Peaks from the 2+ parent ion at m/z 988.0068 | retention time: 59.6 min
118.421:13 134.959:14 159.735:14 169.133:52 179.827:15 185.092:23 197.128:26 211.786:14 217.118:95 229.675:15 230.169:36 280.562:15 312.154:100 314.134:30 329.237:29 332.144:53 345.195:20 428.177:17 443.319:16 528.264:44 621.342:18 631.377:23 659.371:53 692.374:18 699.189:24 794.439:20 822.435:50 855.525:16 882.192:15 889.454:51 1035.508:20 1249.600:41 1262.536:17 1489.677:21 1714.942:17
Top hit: (tmt)-VLGC(cam)YPSENVVPVDPT
Match probability: 0.90
Modified residues: a TMT 6/10/11-plex tag on the N-terminus and carbamidomethylation on C4
Molecular formula: C85[13C]4H140N19[15N]O28S
Monoisotopic mass: 1973.9971 Da
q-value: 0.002
Stretches of unproven order: L2-C4, P6-N9, P12-V13, P15-T16
Labelled peaks:
118.421 13 none
134.959 14 none
159.735 14 none
169.133 52 none
179.827 15 none
185.092 23 none
197.128 26 none
211.786 14 none
217.118 95 y2
229.675 15 none
230.169 36 cleaved tag
280.562 15 none
312.154 100 int. PVD
314.134 30 y3-H2O
329.237 29 b1
332.144 53 y3
345.195 20 none
428.177 17 int. PSEN
443.319 16 none
528.264 44 y5
621.342 18 none
631.377 23 a4
659.371 53 b4
692.374 18 none
699.189 24 none
794.439 20 a5
822.435 50 b5
855.525 16 none
882.192 15 none
889.454 51 none
1035.508 20 none
1249.600 41 b9
1262.536 17 none
1489.677 21 none
1714.942 17 none

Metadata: The protease here was trypsin.